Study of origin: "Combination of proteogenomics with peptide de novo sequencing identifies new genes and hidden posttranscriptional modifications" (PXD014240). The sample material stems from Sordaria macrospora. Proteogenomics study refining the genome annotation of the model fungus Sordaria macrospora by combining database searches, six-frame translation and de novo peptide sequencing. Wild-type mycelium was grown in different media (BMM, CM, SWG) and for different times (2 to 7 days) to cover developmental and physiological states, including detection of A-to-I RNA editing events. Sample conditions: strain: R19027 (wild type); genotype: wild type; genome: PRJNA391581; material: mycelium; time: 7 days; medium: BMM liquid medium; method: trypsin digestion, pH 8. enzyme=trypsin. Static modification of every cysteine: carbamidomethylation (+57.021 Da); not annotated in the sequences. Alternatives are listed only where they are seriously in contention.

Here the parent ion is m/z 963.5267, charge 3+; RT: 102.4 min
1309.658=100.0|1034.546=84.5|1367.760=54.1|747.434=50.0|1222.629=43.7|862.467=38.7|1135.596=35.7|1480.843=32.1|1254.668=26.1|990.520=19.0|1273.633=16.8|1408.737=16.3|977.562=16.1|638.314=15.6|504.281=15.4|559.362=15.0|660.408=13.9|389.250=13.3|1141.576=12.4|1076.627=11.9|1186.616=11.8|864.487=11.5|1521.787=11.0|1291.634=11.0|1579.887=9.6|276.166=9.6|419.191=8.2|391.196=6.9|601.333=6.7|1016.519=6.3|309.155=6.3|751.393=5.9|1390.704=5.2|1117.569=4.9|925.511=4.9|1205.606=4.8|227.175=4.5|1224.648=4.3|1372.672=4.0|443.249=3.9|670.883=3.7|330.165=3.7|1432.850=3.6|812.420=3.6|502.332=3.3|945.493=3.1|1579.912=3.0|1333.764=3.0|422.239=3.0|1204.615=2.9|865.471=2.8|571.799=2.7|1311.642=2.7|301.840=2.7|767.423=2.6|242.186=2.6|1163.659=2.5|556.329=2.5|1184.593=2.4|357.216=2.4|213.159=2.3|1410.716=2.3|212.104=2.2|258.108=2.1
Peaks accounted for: internal PN 212.104, internal LV 213.159, internal LL 227.175, b2 242.186, y2 276.166, internal PPN 309.155, internal ITD 330.165, b3 357.216, y3 389.250, internal KDF 391.196, internal PPNI 422.239, internal ITDL 443.249, y4 502.332, b4 504.281, y5 559.362, b5 601.333, internal PPNITD 638.314, y6 660.408, y7 747.434, b7 812.420, y8 862.467, b8 925.511, y9-H2O 945.493, y10 1034.546, y11-H2O 1117.569, y11 1135.596, b10 1141.576, y12-H2O 1204.615, y12-NH3 1205.606, y12 1222.629, b11 1254.668, y13-H2O 1291.634, y13 1309.658, b12 1367.760, y14-H2O 1390.704, y14 1408.737, b13 1480.843, b14 1579.912
Candidate: LKDFPPNITDLLLVSSTATDSTGLLTR
Confidence: secure, 99%
Chemical formula: C128H214N32O43; Theoretical neutral mass: 2887.5543 Da; Mass error: +1.4 ppm; Explained intensity: 79%; Bonds covered: 21 of 26; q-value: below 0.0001; Observed mass: 2887.558 Da; Order not shown by the fragments: L1-K2, P6-N7, T9-D10, A18-T19, T26-R27